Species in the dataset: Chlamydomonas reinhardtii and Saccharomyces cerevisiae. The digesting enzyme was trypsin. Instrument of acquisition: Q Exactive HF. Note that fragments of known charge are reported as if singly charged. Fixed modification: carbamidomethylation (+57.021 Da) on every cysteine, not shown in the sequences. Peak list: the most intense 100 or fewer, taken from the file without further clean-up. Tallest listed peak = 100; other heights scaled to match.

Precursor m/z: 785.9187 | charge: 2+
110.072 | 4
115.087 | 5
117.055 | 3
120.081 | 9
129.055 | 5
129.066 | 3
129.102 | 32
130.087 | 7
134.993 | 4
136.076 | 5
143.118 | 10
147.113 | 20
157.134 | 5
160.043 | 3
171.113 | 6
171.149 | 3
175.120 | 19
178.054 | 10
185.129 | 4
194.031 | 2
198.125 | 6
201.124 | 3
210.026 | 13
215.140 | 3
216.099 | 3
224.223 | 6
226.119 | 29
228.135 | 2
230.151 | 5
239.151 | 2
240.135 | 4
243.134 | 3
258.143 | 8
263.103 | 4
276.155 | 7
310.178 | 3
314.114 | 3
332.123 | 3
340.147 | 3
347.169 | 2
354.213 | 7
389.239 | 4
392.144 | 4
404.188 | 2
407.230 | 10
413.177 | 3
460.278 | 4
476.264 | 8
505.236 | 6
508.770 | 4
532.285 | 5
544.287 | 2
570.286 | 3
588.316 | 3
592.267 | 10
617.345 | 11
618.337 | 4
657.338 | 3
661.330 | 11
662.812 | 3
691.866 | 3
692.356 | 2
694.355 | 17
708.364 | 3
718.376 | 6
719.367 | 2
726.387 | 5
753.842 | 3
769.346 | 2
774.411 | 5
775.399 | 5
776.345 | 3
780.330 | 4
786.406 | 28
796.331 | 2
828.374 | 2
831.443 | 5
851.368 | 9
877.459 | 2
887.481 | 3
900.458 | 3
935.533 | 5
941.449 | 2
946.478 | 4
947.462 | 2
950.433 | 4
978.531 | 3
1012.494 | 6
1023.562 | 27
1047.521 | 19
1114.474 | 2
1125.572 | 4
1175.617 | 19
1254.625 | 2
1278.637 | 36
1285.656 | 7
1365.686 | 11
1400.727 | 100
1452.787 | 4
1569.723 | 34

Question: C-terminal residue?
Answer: Lysine, K.

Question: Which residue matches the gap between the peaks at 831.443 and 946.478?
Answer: The two peaks differ by 115.035; this matches aspartate (D), residue mass 115.027.

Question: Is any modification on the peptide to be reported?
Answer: No, none to report.

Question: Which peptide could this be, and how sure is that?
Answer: {"AVPQKTDEELAIEK": "99%"}

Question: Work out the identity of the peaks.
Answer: 129.10 is y1-H2O+ | 130.09 is y1-NH3+ | 143.12 is a2+ | 147.11 is y1+ | 171.11 is b2+ | 258.14 is y2-H2O+ | 276.16 is y2+ | 354.21 is internal PQK | 389.24 is y3+ | 460.28 is y4+ | 570.29 is internal PQKTD | 588.32 is y10++ | 691.87 is y12-H2O++ | 692.36 is y12-NH3++ | 831.44 is y7+ | 946.48 is y8+ | 1047.52 is y9+ | 1175.62 is y10+ | 1285.66 is y11-H2O+ | 1400.73 is y12+

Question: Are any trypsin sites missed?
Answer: 1: after K5.

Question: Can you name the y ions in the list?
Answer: y1, y2, y3, y4, y7, y8, y9, y10 and y12.